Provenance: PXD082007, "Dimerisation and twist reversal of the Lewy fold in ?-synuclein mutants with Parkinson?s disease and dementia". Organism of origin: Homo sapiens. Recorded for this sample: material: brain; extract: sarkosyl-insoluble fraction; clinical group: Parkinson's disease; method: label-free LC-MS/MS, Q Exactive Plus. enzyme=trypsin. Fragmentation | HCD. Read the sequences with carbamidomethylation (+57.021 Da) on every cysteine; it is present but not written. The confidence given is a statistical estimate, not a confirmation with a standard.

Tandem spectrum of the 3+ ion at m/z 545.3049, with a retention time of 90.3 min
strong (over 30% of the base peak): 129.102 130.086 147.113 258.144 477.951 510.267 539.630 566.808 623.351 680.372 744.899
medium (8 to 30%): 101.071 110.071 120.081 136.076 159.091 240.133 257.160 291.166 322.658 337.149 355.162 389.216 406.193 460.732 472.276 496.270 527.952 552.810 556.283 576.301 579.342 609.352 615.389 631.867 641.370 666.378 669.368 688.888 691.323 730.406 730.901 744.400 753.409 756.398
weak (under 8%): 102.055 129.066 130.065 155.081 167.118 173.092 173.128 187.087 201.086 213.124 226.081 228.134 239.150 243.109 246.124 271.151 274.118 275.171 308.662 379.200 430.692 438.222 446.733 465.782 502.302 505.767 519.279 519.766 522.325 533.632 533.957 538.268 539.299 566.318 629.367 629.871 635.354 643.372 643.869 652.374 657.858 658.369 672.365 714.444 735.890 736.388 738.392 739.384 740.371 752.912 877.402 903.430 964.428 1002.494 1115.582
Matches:
1. SDRRELYVILNQK [99%]
PTMs: none | Molecular formula: C71H120N22O22 | Monoisotopic mass: 1632.8948 Da | Error: -1.2 ppm | Share of listed intensity explained: 61% | Backbone bonds with an ion: 9 of 12 | Protein's organism: Homo sapiens
Assigned peaks: b11++ at 680.372, b9++ at 566.808, y1-H2O at 129.102, b10++ at 623.351, b8++ at 510.267, p-NH3+++ at 539.630, y1 at 147.113, y11+++ at 477.951, y2-NH3 at 258.144, y1-NH3 at 130.086, b12++ iso1 at 744.899, b12++ at 744.400, immonium Y at 136.076, immonium Q at 101.071, b7++ at 460.732, b5++ at 322.658, y2-H2O at 257.160, y3 at 389.216, b6-NH3 at 740.371, y2 at 275.171, b7-NH3 at 903.430, b8-NH3 at 1002.494, b12-NH3++ iso1 at 736.388, y4 at 502.302, b12-NH3++ at 735.890, immonium E at 102.055, y10-H2O++ iso1 at 629.871, y6 at 714.444, y10-H2O++ at 629.367, internal LN at 228.134, p-H2O+++ at 539.299, b6-H2O at 739.384, b9-NH3 at 1115.582, internal NQ at 243.109, b6++ at 379.200